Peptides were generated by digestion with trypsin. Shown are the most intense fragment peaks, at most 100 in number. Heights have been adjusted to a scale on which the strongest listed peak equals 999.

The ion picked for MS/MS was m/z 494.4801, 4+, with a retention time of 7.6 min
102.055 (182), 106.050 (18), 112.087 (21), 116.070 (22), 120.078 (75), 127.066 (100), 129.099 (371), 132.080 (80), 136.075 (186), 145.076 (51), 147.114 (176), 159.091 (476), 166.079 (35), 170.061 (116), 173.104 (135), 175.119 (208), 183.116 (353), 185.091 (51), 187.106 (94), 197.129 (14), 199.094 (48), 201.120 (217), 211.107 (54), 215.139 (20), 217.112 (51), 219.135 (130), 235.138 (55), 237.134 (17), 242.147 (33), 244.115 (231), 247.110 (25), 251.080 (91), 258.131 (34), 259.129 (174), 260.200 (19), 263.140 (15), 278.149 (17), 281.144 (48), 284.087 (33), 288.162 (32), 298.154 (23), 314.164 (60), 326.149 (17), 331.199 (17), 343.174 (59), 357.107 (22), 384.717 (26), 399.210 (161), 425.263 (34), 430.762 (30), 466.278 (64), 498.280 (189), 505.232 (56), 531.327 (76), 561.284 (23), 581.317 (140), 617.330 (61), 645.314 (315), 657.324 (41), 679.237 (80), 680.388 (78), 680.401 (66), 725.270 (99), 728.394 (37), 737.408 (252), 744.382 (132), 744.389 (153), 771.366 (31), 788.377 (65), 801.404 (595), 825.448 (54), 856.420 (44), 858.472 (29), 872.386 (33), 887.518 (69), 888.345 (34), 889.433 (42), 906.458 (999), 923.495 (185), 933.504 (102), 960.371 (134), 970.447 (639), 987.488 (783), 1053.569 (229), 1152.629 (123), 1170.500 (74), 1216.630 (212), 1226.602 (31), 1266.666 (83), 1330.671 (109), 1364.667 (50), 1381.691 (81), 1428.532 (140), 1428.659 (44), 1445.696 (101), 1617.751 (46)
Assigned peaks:
175.119 y1
425.263 y3
384.717 y6^2
1053.569 y8
1216.630 y9
1330.671 y10
1445.696 y11
1617.751 y13
1152.629 y9-64
1266.666 y10-64
657.324 y10-17^2
1428.659 y11-17
211.107 b2-18
102.055 a1
112.087 imm(R-17)
136.075 imm(Y)
Candidate peptides: {"EVEGDDNYERPVM(ox)IHR": "90%"}
Modifications: oxidation on M13
Chemical formula: C82H127N25O30S
Calculated mass: 1973.8901 Da
Precursor mass error: +0.6 ppm
Bonds covered: 8 of 15
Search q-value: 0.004
Neutral mass: 1973.891 Da